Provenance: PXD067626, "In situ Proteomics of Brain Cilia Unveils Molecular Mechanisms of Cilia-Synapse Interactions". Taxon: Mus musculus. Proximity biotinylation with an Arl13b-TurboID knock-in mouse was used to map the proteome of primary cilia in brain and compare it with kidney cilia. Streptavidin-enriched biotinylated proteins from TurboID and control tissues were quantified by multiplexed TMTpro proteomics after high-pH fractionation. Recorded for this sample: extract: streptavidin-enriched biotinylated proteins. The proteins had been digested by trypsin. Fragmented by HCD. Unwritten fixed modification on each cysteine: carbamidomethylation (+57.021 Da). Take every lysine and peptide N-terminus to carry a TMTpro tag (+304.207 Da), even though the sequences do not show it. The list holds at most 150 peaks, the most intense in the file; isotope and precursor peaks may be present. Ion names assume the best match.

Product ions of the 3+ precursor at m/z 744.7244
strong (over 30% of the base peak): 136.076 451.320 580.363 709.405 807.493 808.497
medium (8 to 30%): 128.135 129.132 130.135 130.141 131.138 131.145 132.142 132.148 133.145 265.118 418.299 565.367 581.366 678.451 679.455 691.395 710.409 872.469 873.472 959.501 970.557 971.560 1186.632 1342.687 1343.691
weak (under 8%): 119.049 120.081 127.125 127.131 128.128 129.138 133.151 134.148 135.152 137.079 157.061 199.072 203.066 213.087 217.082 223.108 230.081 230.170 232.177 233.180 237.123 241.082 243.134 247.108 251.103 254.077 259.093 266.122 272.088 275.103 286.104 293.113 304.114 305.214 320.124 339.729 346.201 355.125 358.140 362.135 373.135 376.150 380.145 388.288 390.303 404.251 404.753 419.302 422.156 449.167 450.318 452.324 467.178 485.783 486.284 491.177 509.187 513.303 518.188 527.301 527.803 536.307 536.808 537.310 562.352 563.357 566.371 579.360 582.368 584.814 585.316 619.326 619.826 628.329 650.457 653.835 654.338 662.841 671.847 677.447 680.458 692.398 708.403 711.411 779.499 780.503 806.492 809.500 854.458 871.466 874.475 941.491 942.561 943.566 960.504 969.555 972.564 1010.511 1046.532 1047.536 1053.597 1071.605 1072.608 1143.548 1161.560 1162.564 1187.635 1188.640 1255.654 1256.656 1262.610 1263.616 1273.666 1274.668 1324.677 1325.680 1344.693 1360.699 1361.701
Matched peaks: 120.081: immonium F | 127.125: tag reporter | 127.131: tag reporter | 128.128: tag reporter | 128.135: tag reporter | 129.132: tag reporter | 129.138: tag reporter | 130.135: tag reporter | 130.141: tag reporter | 131.138: tag reporter | 131.145: tag reporter | 132.142: tag reporter | 132.148: tag reporter | 133.145: tag reporter | 133.151: tag reporter | 134.148: tag reporter | 135.152: tag reporter | 136.076: immonium Y | 137.079: immonium Y M+1 | 199.072: int TD-H2O | 203.066: int DS | 217.082: int TD | 223.108: int SY-CO | 237.123: int YT-CO | 241.082: int EE-H2O | 243.134: int LE | 247.108: int YT-H2O | 251.103: int SY | 259.093: int EE | 265.118: int YT | 266.122: int YT M+1 | 275.103: int EY-H2O | 286.104: int TDS-H2O | 293.113: int EY | 304.114: int TDS | 305.214: intact tag | 346.201: y3-H2O^2 | 362.135: int YTD-H2O | 380.145: int YTD | 390.303: a1 | 418.299: b1 | 419.302: b1 M+1 | 422.156: int YEE | 451.320: y1 | 452.324: y1 M+1 | 467.178: int YTDS | 509.187: int EYTD | 562.352: y2-H2O | 563.357: y2-H2O M+1 | 565.367: b2 | 566.371: b2 M+1 | 580.363: y2 | 581.366: y2 M+1 | 582.368: y2 M+2 | 650.457: a3 | 678.451: b3 | 679.455: b3 M+1 | 680.458: b3 M+2 | 691.395: y3-H2O | 692.398: y3-H2O M+1 | 709.405: y3 | 710.409: y3 M+1 | 711.411: y3 M+2 | 779.499: a4 | 780.503: a4 M+1 | 807.493: b4 | 808.497: b4 M+1 | 809.500: b4 M+2 | 854.458: y4-H2O | 872.469: y4 | 873.472: y4 M+1 | 874.475: y4 M+2 | 941.491: y5-H2O | 942.561: a5 | 943.566: a5 M+1 | 959.501: y5 | 960.504: y5 M+1 | 970.557: b5 | 971.560: b5 M+1 | 972.564: b5 M+2 | 1046.532: y6 | 1047.536: y6 M+1 | 1053.597: b6-H2O | 1071.605: b6 | 1072.608: b6 M+1 | 1143.548: y7-H2O | 1161.560: y7 | 1162.564: y7 M+1 | 1186.632: b7 | 1187.635: b7 M+1 | 1188.640: b7 M+2 | 1255.654: b8-H2O | 1256.656: b8-H2O M+1 | 1262.610: y8 | 1263.616: y8 M+1 | 1273.666: b8 | 1274.668: b8 M+1 | 1342.687: b9-H2O | 1343.691: b9-H2O M+1 | 1344.693: b9-H2O M+2 | 1360.699: b9 | 1361.701: b9 M+1
Proposed sequence: LFLEYTDSSYEEK
Match confidence: 0.99
Modified residues: only the fixed ones
Molecular formula: C90[13C]14H156N16[15N]4O33
Monoisotopic mass: 2231.1495 Da
Matched intensity: 89%
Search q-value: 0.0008
Source protein: Glutathione S-transferase Mu 7 (Gstm7, Q80W21)
Organism: Mus musculus
Observed mass: 2231.151 Da